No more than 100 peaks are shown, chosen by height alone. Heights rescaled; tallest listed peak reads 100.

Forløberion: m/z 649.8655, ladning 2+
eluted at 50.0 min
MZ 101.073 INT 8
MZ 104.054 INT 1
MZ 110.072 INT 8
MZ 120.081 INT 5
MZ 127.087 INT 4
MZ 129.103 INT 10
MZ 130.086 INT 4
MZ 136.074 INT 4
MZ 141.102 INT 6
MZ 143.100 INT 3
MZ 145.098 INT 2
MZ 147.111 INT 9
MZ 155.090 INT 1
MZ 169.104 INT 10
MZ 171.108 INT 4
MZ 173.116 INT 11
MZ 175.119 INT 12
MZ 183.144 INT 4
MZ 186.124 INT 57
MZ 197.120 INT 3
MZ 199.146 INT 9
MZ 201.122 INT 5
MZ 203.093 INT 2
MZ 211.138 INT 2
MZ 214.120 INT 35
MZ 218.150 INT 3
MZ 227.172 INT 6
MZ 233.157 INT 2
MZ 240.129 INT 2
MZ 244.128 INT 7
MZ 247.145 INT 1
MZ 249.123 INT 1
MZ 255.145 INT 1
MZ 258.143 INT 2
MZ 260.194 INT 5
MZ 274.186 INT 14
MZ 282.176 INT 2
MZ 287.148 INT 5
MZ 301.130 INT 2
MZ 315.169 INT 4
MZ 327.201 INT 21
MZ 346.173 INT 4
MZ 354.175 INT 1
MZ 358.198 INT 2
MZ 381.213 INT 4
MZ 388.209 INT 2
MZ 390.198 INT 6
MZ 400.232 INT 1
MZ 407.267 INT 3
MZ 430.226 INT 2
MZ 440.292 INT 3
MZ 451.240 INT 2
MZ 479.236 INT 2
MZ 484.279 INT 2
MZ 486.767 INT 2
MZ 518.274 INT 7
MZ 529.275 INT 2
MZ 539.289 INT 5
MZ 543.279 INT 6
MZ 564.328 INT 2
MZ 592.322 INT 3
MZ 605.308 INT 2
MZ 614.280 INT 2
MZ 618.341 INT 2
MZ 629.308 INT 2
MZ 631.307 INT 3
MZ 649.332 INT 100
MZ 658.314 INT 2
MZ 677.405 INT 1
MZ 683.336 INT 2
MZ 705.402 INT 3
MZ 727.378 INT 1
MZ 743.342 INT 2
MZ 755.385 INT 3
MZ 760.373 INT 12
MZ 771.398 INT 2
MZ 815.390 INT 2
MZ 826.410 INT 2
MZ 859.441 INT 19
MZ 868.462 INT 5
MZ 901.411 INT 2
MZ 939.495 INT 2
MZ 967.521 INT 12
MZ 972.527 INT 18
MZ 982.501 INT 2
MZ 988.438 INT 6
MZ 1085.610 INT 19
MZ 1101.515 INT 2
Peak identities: 110.072 is imm H, 129.103 is y1-H2O, 130.086 is y1-NH3, 136.074 is imm Y, 147.111 is y1, 186.124 is a2, 201.122 is y2-NH3, 214.120 is b2, 218.150 is y2, 301.130 is int. HY, 327.201 is b3, 381.213 is y3, 430.226 is y7^2+, 440.292 is b4, 479.236 is int. VNQH, 486.767 is y8^2+, 518.274 is y4, 629.308 is y5-NH3, 743.342 is y6-NH3, 760.373 is y6, 859.441 is y7, 972.527 is y8, 1085.610 is y9
Assignment: NVLLVNQHYAK (0.99)
Modified residues: none
Explained intensity: 42%
Bonds covered: 8 of 10
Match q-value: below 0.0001
Protein match: Tyrosine-protein kinase (ZAP70, A0A8V1AEL3)
Species: Gallus gallus
Precursor neutral mass: 1297.716 Da

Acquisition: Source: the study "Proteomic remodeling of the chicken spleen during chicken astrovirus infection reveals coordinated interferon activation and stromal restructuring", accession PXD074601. Derived from Gallus gallus. Experimental condition: strain: specific-pathogen-free White Leghorn; material: spleen; time: 4 days post-infection. Protease used: trypsin. What were the spectra measured on? Q Exactive.